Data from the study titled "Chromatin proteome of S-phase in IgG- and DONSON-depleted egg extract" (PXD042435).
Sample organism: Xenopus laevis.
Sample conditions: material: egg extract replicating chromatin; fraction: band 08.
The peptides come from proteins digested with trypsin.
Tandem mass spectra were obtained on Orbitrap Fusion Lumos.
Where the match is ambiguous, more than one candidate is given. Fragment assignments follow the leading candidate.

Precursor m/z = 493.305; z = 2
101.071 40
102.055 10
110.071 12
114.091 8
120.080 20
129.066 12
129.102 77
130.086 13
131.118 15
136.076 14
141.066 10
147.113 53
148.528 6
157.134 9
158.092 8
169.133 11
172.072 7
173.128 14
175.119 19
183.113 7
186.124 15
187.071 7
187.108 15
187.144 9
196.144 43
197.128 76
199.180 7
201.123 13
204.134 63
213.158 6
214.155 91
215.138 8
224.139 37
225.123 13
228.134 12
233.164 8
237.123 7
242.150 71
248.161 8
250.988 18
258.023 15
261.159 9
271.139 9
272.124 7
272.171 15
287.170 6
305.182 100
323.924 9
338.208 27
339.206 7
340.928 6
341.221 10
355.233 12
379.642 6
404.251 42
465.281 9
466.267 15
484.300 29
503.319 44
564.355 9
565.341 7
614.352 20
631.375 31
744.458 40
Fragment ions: 101.071: a1 | 129.102: y1-18 | 130.086: y1-17 | 147.113: y1 | 173.128: VT-28 internal | 183.113: VT-18 internal | 186.124: y2-18 | 187.108: y2-17 | 201.123: VT internal | 204.134: y2 | 214.155: a2 | 224.139: b2-18 | 225.123: b2-17 | 228.134: QV internal | 242.150: b2 | 287.170: y3-18 | 305.182: y3 | 338.208: b3-17 | 341.221: LQV internal | 355.233: b3 | 404.251: y4 | 465.281: b4-18 | 466.267: b4-17 | 484.300: p-18^2+ | 503.319: y5 | 564.355: b5-18 | 614.352: y6-17 | 631.375: y6 | 744.458: y7
Possible sequences:
1. QLLQVVTGK	secure
Mods: none | Theoretical neutral mass: 984.5968 Da | Share of listed intensity explained: 67% | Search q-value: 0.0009 | Measured neutral mass: 984.595 Da | Residues whose order the peaks leave open: Q1-L2